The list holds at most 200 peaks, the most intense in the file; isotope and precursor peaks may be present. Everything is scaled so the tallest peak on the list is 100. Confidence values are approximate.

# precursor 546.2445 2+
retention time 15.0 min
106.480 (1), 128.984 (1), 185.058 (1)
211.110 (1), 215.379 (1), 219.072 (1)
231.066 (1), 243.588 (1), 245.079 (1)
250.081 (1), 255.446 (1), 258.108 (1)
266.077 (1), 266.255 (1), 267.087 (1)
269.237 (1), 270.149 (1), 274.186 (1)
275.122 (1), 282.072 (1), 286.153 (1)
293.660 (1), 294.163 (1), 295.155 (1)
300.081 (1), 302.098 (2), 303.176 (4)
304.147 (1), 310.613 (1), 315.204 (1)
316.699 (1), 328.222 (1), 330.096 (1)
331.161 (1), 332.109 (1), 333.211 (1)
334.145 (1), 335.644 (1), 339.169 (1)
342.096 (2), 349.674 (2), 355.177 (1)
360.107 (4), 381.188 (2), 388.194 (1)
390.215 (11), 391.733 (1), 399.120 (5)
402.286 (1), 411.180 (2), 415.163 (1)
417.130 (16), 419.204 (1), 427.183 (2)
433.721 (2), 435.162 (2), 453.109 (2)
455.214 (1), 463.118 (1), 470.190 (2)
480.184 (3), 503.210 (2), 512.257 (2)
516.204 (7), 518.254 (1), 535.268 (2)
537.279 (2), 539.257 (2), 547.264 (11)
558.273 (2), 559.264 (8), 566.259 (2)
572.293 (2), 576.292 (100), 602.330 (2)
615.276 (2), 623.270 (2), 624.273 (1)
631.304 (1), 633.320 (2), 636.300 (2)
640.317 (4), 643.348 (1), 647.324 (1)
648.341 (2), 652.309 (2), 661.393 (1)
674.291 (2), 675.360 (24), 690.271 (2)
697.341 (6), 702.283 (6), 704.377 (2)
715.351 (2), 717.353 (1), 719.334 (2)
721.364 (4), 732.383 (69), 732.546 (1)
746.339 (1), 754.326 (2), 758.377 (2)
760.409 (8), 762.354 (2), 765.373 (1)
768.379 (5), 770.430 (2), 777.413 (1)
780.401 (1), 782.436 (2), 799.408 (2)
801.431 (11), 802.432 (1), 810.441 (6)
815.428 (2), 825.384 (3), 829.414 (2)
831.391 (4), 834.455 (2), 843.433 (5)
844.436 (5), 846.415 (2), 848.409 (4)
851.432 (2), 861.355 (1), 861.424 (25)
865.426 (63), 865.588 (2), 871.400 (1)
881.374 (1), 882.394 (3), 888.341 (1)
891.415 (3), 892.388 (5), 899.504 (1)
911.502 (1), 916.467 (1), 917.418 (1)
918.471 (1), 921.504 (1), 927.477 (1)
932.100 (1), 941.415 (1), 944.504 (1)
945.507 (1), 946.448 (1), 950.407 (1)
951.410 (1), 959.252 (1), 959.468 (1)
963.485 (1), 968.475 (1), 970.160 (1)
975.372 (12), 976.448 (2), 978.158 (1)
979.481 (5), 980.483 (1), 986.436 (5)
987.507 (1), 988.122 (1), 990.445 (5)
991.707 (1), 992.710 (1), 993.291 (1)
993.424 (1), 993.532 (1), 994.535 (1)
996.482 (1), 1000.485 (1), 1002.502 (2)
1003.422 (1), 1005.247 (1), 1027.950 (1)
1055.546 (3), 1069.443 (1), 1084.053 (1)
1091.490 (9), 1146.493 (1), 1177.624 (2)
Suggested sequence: DDEGVWSQR
Reliability: 99%
Mods: none | Molecular formula: C45H66N14O18 | Theoretical neutral mass: 1090.4680 Da | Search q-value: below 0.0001 | Protein: Ubiquitin-like domain-containing protein (AM587_10008072, W2JEM1) | Location: 209-217 | Organism: Phytophthora nicotianae
Ion assignments: y2 = 303.176, y3 = 390.215, y4 = 576.292, y5 = 675.360, y6 = 732.383, y7 = 861.424, y8 = 976.448, b2 = 231.066, b3 = 360.107, b4 = 417.130, b5 = 516.204, b6 = 702.283, y2-NH3 = 286.153, y4-H2O = 558.273, y4-NH3 = 559.264, y6-NH3 = 715.351, b3-H2O = 342.096, b4-H2O = 399.120, a3 = 332.109, DE internal = 245.079, DEG internal = 302.098

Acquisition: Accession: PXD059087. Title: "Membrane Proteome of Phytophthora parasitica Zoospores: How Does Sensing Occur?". The origin of the sample is Phytophthora nicotianae. Conditions of this sample: material: zoospore flagella membrane fraction; time: zoospore stage; medium: V8 liquid medium, then 2% water agar for 7 days, zoospores released in water; extract: membrane-enriched (Mem-PER), SDS-PAGE gel band in-gel tryptic digest. Proteins were cut into peptides with trypsin. Acquisition instrument: timsTOF Pro.